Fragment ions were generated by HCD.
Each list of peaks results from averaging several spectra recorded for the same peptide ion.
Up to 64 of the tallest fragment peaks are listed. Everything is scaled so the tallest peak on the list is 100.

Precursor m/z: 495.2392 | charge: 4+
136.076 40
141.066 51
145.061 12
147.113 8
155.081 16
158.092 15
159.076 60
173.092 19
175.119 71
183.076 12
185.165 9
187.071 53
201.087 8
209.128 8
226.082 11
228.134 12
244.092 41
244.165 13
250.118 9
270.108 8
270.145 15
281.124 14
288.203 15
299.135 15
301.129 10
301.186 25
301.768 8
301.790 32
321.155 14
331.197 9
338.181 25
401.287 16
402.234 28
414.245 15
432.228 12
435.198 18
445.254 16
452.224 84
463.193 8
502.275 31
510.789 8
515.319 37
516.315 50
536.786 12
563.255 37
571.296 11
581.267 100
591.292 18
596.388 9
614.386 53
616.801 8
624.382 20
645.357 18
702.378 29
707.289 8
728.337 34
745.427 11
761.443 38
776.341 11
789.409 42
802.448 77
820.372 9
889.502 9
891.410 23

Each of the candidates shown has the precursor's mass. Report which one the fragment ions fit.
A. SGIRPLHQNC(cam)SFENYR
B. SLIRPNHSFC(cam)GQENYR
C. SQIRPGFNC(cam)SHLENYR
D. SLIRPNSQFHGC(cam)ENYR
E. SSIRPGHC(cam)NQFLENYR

Option A: SGIRPLHQNC(cam)SFENYR. Totals of matched b and y ions: 12 for A, 4 for B, 4 for C, 4 for D and 5 for E.

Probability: 99%
Marked peaks: 136.076 -> imm. Y, 145.061 -> b2, 158.092 -> y1-NH3, 175.119 -> y1, 321.155 -> y2-NH3, 338.181 -> y2, 414.245 -> b4, 435.198 -> y3-NH3, 445.254 -> b8++, 452.224 -> y3, 502.275 -> b9++, 563.255 -> y4-H2O, 581.267 -> y4, 596.388 -> a6, 616.801 -> b11-H2O++, 624.382 -> b6, 728.337 -> y5, 761.443 -> b7, 889.502 -> b8